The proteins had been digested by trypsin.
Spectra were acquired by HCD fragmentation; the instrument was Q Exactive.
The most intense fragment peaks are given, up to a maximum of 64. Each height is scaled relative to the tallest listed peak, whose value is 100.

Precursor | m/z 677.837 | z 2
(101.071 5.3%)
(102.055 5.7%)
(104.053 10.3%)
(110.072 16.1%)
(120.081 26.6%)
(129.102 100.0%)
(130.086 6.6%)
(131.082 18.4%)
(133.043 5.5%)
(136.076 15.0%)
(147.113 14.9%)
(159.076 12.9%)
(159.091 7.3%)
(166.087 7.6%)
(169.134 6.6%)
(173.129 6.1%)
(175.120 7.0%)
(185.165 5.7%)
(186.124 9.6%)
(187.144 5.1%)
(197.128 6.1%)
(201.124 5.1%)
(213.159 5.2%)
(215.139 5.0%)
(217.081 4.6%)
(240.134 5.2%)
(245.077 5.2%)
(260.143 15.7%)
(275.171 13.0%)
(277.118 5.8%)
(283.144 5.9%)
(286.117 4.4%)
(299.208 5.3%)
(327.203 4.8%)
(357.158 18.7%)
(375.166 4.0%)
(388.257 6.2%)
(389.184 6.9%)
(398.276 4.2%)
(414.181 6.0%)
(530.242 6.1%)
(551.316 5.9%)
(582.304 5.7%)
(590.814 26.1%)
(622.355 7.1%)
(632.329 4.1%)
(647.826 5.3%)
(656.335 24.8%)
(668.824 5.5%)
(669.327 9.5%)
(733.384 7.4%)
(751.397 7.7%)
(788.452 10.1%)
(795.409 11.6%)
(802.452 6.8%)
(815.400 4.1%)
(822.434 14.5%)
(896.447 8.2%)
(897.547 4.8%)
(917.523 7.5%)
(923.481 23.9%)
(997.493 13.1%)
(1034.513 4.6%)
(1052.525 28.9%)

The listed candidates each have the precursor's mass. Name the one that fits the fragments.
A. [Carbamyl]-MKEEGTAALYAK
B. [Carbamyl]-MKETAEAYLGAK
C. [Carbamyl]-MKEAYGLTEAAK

Candidate B. Count of matched b and y ions: 4 for A, 10 for B and 4 for C.

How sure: 0.85
Assignments: 147.113 y1, 275.171 y3, 388.257 y4, 551.316 y5, 622.355 y6, 751.397 y7, 822.434 y8, 923.481 y9, 1052.525 y10, 590.814 y11++, 129.102 y1-H2O, 130.086 y1-NH3, 201.124 y2-NH3, 733.384 y7-H2O, 1034.513 y10-H2O, 582.304 y11-NH3++, 414.181 b3-H2O, 669.327 precursor-NH3++, 102.055 imm(E), 104.053 imm(M), 136.076 imm(Y)